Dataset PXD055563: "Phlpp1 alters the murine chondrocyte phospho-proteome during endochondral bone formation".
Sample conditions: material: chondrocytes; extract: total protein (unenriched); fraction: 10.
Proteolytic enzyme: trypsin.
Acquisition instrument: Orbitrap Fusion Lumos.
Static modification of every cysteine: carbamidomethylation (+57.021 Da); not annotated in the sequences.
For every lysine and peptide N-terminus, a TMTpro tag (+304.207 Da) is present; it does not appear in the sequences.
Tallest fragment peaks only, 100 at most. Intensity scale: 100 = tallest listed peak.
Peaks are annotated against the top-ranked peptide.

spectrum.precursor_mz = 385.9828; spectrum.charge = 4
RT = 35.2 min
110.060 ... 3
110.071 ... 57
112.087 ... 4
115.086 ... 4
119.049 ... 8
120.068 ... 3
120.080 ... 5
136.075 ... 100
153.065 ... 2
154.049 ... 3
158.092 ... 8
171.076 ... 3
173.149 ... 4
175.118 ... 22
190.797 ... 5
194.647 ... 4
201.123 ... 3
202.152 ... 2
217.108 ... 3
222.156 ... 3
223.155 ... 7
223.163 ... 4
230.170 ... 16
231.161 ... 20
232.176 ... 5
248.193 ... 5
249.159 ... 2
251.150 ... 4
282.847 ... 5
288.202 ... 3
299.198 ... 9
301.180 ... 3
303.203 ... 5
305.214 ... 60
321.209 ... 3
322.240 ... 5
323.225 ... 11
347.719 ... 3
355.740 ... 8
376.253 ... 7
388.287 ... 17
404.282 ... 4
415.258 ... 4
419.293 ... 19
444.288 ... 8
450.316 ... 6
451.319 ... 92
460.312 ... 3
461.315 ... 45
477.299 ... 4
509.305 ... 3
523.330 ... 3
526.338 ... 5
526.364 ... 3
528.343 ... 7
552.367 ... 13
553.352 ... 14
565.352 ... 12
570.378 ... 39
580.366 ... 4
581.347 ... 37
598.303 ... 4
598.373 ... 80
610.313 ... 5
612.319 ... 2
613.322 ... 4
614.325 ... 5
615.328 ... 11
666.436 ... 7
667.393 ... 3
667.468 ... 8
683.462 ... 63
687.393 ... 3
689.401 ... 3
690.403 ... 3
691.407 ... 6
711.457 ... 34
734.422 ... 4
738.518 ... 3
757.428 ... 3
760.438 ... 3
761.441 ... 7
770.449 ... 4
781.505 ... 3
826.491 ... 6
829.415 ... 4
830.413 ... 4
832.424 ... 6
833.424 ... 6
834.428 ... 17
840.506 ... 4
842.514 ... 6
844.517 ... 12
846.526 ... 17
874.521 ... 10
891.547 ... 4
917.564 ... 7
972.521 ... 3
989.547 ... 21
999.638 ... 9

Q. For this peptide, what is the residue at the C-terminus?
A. Lysine, symbol K.

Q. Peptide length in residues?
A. Peptide length = 7 residues.

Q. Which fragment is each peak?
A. y1 = 451.319, y2 = 552.367, y3 = 667.393, b1 = 461.315, b1^2 = 231.161, b2 = 598.373, b3 = 711.457, b4 = 874.521, b5 = 989.547, b2-H2O = 580.366, b2-NH3 = 581.347, b3-NH3^2 = 347.719, b5-NH3 = 972.521, a2 = 570.378, a3 = 683.462, a4 = 846.526, int HI-CO = 223.155, int HI = 251.150, H immonium = 110.071, R-NH3 immonium = 112.087, Y immonium = 136.075, cleaved tag = 305.214

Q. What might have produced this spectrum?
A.
1) RHIYDTK, probability 0.99